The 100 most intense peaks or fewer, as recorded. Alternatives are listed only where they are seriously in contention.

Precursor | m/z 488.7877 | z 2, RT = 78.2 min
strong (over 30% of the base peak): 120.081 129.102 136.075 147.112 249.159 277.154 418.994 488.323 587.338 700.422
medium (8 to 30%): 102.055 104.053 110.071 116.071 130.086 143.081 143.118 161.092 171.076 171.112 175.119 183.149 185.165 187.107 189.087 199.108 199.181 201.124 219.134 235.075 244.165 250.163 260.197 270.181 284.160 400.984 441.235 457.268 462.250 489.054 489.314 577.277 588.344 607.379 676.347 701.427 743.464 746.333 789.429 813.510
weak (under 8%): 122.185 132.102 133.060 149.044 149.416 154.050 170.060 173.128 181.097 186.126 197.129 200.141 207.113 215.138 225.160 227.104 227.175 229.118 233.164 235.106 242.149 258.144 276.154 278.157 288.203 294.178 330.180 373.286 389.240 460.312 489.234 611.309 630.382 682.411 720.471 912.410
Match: YLLPTLEK
Match confidence: almost certain
Mods: none
Molecular formula: C47H77N9O13
Theoretical neutral mass: 975.5641 Da
Matched intensity: 41%
Bond coverage: 6 of 7
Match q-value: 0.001
Protein match: Caspase activity and apoptosis inhibitor 1 isoform X3 (Caap1, A0A061IEQ6)
Fragment assignments: 147.112 y1, 276.154 y2, 389.240 y3, 587.338 y5, 700.422 y6, 813.510 y7, 277.154 b2, 129.102 y1-H2O, 130.086 y1-NH3, 258.144 y2-H2O, 682.411 y6-H2O, 249.159 a2, 441.235 PTLE internal, 102.055 immonium E, 136.075 immonium Y, 250.163 a2+i, 278.157 b2+i, 588.344 y5+i, 701.427 y6+i

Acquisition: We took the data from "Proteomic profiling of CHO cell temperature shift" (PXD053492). The sample analysed here came from Cricetulus griseus. Recorded for this sample: strain: CHO-K1 (monoclonal antibody producing); material: cells; medium: SFM-II; treatment: 37 °C (no shift). Protease for the digest: trypsin. Note that the data were acquired on Orbitrap Eclipse with HCD fragmentation.